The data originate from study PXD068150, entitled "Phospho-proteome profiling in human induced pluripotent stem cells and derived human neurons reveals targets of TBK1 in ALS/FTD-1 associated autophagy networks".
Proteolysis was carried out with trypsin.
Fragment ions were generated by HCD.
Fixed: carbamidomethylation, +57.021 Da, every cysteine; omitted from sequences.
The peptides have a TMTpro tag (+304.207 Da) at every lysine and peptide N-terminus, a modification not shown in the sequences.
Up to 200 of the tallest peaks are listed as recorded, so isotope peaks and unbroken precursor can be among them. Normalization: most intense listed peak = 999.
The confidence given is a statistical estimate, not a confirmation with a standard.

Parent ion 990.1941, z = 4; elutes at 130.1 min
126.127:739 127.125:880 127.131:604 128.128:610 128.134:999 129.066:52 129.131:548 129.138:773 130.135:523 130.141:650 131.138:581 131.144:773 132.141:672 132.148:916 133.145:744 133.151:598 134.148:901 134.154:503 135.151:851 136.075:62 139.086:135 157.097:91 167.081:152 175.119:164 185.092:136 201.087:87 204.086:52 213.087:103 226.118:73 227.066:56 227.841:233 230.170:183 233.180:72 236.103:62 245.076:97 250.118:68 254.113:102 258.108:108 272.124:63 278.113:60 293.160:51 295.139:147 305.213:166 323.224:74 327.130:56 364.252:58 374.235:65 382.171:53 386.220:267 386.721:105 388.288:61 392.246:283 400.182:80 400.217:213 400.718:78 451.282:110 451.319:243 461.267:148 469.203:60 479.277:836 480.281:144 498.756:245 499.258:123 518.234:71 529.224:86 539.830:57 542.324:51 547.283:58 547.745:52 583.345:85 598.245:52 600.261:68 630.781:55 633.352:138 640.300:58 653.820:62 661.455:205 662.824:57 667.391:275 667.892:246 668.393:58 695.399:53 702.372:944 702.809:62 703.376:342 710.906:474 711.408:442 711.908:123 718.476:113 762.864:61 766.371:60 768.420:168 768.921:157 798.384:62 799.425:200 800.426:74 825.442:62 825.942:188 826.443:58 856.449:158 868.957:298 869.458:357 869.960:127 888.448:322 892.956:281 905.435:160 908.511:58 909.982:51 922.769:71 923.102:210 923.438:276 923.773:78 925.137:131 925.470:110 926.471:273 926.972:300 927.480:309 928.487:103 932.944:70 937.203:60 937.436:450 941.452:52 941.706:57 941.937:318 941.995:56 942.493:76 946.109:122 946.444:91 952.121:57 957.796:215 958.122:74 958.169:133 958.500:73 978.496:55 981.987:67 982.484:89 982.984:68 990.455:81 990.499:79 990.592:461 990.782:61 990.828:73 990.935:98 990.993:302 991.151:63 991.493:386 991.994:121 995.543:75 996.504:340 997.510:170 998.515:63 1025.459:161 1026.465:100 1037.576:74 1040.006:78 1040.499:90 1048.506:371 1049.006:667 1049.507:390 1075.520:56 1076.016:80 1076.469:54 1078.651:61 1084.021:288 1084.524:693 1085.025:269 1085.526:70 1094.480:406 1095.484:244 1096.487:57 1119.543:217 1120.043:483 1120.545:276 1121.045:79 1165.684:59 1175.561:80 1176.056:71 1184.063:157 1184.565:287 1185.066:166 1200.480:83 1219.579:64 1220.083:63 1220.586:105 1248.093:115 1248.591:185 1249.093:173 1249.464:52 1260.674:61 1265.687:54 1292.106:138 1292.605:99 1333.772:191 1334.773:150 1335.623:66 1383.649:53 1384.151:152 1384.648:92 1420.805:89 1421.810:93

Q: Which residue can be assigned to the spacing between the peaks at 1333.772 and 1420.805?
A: The step is 87.033; serine (S) has residue mass 87.032 and matches it.

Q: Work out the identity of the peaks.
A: 451.319: y1 +K, 661.455: y3 +PL, 1078.651: y7, 539.830: y7²⁺, 1165.684: y8 +S, 583.345: y8²⁺, 1333.772: y10 +PA, 667.391: y10²⁺, 1420.805: y11 +S, 710.906: y11²⁺, 768.420: y12²⁺ +D, 825.442: y13²⁺ +N, 868.957: y14²⁺ +S, 926.471: y15²⁺ +D, 1048.506: y17²⁺ +DE, 1084.021: y18²⁺ +A, 1119.543: y19²⁺ +A, 1184.063: y20²⁺ +E, 1219.579: y21²⁺ +A, 1248.093: y22²⁺ +G, 1383.649: y25²⁺ +PSS, 922.769: y25³⁺, 392.246: b1 +S, 479.277: b2 +S, 633.352: b4 +PG, 1025.459: b7 +S[+79.9663]PQ, 981.987: y16-H2O²⁺, 982.484: y16-NH3²⁺, 461.267: b2-H2O, 702.372: b5-H3PO4, 799.425: b6-H3PO4, 1094.480: b8-H3PO4, 364.252: a1, 451.282: a2, 129.066: GA internal, 157.097: SP-CO internal, 167.081: SP-H2O internal, 185.092: SP internal, 201.087: AE internal, 226.118: PQ internal, 227.066: DE-H2O internal, 245.076: DE internal, 254.113: PSS-H2O internal, 258.108: GAE internal, 272.124: PSS internal, 400.182: PSSGA internal, 529.224: PSSGAE internal, 305.213: whole tag, 126.127: reporter, 127.125: reporter, 127.131: reporter, 128.128: reporter, 128.134: reporter, 129.131: reporter, 129.138: reporter, 130.135: reporter, 130.141: reporter, 131.138: reporter, 131.144: reporter, 132.141: reporter, 132.148: reporter, 133.145: reporter, 133.151: reporter, 134.148: reporter, 134.154: reporter, 135.151: reporter, 480.281: b2+i, 667.892: y10²⁺+i, 668.393: y10²⁺+2i, 703.376: b5-H3PO4+i, 711.408: y11²⁺+i, 711.908: y11²⁺+2i, 768.921: y12²⁺+i, 800.426: b6-H3PO4+i, 869.458: y14²⁺+i, 869.960: y14²⁺+2i, 923.102: y25³⁺+i, 923.438: y25³⁺+2i, 923.773: y25³⁺+3i, 926.972: y15²⁺+i, 927.480: y15²⁺+2i, 982.984: y16-NH3²⁺+i, 1026.465: b7+i, 1049.006: y17²⁺+i, 1049.507: y17²⁺+2i, 1084.524: y18²⁺+i, 1085.025: y18²⁺+2i, 1085.526: y18²⁺+3i, 1095.484: b8-H3PO4+i, 1096.487: b8-H3PO4+2i, 1120.043: y19²⁺+i, 1120.545: y19²⁺+2i, 1121.045: y19²⁺+3i, 1184.565: y20²⁺+i, 1185.066: y20²⁺+2i, 1220.083: y21²⁺+i, 1220.586: y21²⁺+2i, 1248.591: y22²⁺+i, 1249.093: y22²⁺+2i, 1334.773: y10+i, 1384.151: y25²⁺+i, 1384.648: y25²⁺+2i, 1421.810: y11+i

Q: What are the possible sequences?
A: {"SSPGS[+79.9663]PQS[+79.9663]PSSGAEAADEDSNDSPASSSSRPLK": "strong, 95%"}

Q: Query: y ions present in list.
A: y1, y3, y7, y8, y10, y11, y12, y13, y14, y15, y17, y18, y19, y20, y21, y22 and y25.

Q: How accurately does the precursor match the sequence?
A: Calculation gives m/z 990.1935, hence an error of +0.7 ppm.

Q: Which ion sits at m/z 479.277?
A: Ion: b2. m/z: 479.277. Corresponds to the first 2 residues (SS), charge 1+.